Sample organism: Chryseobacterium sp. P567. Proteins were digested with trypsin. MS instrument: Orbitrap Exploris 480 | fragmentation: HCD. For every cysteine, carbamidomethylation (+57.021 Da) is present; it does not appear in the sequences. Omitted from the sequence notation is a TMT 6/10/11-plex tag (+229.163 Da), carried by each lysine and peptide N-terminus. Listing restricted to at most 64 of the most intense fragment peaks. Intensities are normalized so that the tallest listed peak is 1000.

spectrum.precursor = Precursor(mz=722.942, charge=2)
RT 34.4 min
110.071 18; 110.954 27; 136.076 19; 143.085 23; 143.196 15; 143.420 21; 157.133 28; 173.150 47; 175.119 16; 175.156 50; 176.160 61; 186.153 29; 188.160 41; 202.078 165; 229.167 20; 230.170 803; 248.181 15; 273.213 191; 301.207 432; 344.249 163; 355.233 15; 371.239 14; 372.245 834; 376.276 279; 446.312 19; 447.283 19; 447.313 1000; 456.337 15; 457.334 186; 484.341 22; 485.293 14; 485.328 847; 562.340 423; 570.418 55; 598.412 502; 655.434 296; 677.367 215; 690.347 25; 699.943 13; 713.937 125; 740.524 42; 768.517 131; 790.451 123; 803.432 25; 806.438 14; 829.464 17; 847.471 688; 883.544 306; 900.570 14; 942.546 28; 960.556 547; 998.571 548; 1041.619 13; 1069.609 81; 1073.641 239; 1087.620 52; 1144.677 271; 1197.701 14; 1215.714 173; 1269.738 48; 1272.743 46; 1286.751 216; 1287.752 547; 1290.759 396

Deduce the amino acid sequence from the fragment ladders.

Precursor neutral mass is 1443.869 Da (m/z 722.942, charge state 2+).

For the y series, read from the C-terminus and start from water plus a proton (19.018):
y1 376.276: +357.258 = K(+229.16)
y2 447.313: +71.037 = A
y3 562.340: +115.027 = D
y4 677.367: +115.027 = D
y5 790.451: +113.084 = L/I
y6 847.471: +57.020 = G
y7 960.556: +113.085 = L/I
y8 1073.641: +113.085 = L/I
y9 1144.677: +71.036 = A
From the final y ion to the whole peptide (MH+): 300.20 = A with the terminal +229.16

From the N-terminus, the b series, with one proton (1.007) as its origin:
b1 301.207: +300.200 = A with the terminal +229.16
b2 372.245: +71.038 = A
b3 485.328: +113.083 = L/I
b4 598.412: +113.084 = L/I
b5 655.434: +57.022 = G
b6 768.517: +113.083 = L/I
b7 883.544: +115.027 = D
b8 998.571: +115.027 = D
b9 1069.609: +71.038 = A
Step from the final b ion to the whole peptide (MH+ - H2O): 357.26 = K(+229.16)

The peptide AAILGLDDAK is the match, with a theoretical mass of 1443.870 Da. Caveat: nothing in these steps tells L from I.

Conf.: 99%
Labelled peaks: 230.170 (intact tag), 273.213 (a1), 301.207 (b1), 344.249 (a2), 355.233 (internal AILG), 372.245 (b2), 376.276 (y1), 447.313 (y2), 457.334 (a3), 485.328 (b3), 562.340 (y3), 570.418 (a4), 598.412 (b4), 655.434 (b5), 677.367 (y4), 713.937 (precursor-H2O++), 740.524 (a6), 768.517 (b6), 790.451 (y5), 829.464 (y6-H2O), 847.471 (y6), 883.544 (b7), 942.546 (y7-H2O), 960.556 (y7), 998.571 (b8), 1041.619 (a9), 1069.609 (b9), 1073.641 (y8), 1144.677 (y9)